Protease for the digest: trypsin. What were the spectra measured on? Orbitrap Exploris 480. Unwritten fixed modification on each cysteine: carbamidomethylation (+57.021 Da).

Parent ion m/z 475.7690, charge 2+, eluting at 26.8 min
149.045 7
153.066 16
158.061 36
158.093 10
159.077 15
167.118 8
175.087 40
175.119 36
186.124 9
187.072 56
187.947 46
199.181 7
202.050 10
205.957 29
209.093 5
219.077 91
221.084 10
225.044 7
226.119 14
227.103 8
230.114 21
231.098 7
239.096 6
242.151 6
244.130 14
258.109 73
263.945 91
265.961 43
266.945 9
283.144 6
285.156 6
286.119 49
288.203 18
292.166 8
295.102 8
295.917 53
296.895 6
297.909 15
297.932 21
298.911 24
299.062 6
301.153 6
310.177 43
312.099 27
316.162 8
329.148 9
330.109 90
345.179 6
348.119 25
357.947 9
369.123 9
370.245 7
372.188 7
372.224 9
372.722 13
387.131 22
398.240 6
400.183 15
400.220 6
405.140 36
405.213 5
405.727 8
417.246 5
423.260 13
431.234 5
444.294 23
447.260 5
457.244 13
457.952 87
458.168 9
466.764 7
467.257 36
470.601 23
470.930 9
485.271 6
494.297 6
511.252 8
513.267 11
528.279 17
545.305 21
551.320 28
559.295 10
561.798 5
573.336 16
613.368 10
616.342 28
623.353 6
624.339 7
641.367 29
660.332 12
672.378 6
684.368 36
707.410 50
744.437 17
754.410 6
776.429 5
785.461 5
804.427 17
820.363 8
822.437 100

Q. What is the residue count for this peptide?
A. It contains 9 residues.

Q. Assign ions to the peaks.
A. 310.177: y(2), 423.260: y(3), 494.297: y(4), 551.320: y(5), 707.410: y(7), 822.437: y(8), 244.130: b(2), 301.153: b(3), 400.220: b(4), 457.244: b(5), 528.279: b(6), 641.367: b(7), 804.427: b(8), 292.166: y(2)-18, 226.119: b(2)-18, 227.103: b(2)-17, 283.144: b(3)-18, 511.252: b(6)-17, 623.353: b(7)-18, 624.339: b(7)-17, 372.224: a(4), 613.368: a(7), 776.429: a(8), 466.764: prec-18^2, 467.257: prec-17^2, 242.151: internal GAL, 285.156: internal GVGA, 329.148: internal DGVG, 405.213: internal GALY

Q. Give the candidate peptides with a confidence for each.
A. KDGVGALYK (near certain)

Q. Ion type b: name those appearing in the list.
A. b2, b3, b4, b5, b6, b7 and b8.